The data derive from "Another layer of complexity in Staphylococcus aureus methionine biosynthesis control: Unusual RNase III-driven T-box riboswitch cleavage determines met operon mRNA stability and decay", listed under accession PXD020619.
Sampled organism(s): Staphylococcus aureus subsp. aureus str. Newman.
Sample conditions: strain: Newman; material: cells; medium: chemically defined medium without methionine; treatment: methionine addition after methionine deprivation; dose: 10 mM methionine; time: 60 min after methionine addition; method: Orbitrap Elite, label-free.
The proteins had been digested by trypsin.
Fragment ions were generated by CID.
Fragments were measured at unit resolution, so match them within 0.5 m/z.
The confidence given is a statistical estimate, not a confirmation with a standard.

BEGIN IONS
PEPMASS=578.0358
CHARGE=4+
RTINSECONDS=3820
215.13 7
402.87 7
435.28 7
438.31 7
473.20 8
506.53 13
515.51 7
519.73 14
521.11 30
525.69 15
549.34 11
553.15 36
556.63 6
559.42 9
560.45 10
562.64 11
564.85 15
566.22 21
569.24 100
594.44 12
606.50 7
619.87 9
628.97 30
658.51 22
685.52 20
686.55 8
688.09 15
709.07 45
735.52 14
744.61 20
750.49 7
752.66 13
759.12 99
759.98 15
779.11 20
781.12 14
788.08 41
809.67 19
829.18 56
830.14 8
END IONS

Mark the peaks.
594.44: y9^2+, 658.51: y10^2+, 709.07: y11^2+, 473.20: y11^3+, 744.61: y12^2+, 788.08: y13^2+, 525.69: y13^3+, 435.28: b4, 549.34: b5, 606.50: b6, 779.11: y13-H2O^2+, 735.52: b7 or y12-H2O^2+

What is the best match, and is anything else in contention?
HALLNGESATQDIEQHFKDR
Est. probability: 99%

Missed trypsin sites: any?
Missed after K18; count 1.

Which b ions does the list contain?
b4, b5 and b6.